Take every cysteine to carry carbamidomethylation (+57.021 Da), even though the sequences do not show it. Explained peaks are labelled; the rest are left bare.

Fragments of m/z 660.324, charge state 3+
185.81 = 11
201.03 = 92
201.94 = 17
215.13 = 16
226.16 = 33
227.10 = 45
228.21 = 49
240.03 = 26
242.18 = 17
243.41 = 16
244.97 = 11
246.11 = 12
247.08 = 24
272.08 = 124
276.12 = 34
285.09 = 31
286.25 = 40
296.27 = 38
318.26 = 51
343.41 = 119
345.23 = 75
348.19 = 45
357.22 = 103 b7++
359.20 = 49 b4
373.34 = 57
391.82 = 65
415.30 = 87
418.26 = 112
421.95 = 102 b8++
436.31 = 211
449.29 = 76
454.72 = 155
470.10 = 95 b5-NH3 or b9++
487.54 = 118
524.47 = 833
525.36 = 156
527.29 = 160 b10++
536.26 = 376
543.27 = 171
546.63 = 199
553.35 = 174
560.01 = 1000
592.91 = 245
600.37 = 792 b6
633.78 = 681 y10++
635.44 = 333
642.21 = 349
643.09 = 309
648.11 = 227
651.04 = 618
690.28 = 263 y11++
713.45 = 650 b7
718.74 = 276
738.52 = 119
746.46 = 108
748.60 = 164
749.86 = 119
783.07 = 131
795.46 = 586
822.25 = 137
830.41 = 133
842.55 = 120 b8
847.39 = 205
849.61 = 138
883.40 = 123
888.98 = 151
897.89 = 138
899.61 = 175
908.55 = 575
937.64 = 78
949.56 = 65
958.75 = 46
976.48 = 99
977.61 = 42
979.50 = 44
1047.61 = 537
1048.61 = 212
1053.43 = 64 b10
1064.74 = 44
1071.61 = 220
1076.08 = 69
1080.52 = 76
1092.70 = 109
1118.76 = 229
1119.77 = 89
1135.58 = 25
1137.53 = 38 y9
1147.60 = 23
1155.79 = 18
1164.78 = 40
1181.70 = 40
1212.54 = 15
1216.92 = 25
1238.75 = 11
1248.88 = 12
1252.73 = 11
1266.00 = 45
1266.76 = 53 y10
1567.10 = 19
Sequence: GDSVQILEPNDEDK[Label:13C(6)15N(2)]FEK[Label:13C(6)15N(2)] (0.35)
Precursor neutral mass: 1977.950 Da

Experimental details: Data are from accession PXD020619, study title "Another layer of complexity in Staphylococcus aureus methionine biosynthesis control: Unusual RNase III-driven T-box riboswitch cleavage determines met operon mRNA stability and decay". The sample was sourced from Staphylococcus aureus subsp. aureus str. Newman. The sample: strain: Newman; material: cells; medium: chemically defined medium without methionine; treatment: methionine addition after methionine deprivation; dose: 10 mM methionine. The enzyme used for digestion was trypsin. Fragments were measured at unit resolution, so match them within 0.5 m/z.